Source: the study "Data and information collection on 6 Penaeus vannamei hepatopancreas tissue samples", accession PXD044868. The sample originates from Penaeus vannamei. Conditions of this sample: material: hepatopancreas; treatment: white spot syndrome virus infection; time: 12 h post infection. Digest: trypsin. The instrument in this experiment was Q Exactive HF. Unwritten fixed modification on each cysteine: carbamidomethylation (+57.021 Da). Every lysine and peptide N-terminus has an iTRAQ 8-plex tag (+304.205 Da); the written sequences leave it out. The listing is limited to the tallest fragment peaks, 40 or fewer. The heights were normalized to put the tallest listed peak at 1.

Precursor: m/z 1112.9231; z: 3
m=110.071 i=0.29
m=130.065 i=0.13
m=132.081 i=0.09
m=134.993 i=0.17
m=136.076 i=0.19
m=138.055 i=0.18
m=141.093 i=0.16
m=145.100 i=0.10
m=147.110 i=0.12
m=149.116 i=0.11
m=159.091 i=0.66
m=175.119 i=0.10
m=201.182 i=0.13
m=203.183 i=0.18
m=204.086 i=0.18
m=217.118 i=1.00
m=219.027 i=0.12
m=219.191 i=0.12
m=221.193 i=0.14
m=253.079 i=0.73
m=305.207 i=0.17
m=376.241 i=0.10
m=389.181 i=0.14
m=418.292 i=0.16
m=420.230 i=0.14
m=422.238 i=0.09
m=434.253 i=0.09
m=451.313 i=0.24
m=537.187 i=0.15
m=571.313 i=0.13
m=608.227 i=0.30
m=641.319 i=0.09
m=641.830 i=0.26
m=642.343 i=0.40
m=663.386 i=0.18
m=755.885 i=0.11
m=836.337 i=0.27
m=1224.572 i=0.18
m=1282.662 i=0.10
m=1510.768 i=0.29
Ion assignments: y2 at 217.118; Imm-W at 159.091; b3 at 642.343; b11 at 1510.768; Imm-H at 110.071; b9++ at 641.830; Imm-Y at 136.076; b2 at 571.313; b11++ at 755.885; b9 at 1282.662; b1 at 434.253; int(PPLN) at 422.238
Best match: EHAPISLDDVEPPLNIQPTYSVTWIPT
Estimated confidence: possible, 60%
Next best: none of these [possible, 40%]
Measured neutral mass: 3335.747 Da